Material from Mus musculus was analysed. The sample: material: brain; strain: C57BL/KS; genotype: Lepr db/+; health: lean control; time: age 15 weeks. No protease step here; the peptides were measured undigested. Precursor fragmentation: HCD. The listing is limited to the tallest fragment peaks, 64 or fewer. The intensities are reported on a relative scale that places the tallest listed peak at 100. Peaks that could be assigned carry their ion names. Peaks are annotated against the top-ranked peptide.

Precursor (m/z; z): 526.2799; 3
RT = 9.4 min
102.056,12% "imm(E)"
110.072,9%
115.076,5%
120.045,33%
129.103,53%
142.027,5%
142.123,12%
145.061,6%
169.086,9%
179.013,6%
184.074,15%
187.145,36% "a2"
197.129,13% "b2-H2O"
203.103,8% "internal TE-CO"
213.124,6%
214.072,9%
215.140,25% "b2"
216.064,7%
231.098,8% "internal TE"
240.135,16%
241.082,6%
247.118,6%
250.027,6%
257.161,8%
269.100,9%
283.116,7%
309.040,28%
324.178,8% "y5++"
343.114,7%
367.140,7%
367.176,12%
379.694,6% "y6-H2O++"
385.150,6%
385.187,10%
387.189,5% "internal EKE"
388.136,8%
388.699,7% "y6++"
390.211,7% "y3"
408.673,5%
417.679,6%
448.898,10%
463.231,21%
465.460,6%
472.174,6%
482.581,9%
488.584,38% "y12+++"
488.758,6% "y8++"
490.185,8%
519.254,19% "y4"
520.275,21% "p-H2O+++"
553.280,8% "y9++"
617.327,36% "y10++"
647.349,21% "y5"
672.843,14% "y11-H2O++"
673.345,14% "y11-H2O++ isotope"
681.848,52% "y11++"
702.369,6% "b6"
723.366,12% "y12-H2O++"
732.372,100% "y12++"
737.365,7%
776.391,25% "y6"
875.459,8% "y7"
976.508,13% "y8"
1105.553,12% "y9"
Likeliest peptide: ITEKETVEKERQS 0.99
Modifications: none
Intensity explained: 58%
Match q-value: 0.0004
Species: Mus musculus
Measured neutral mass: 1575.818 Da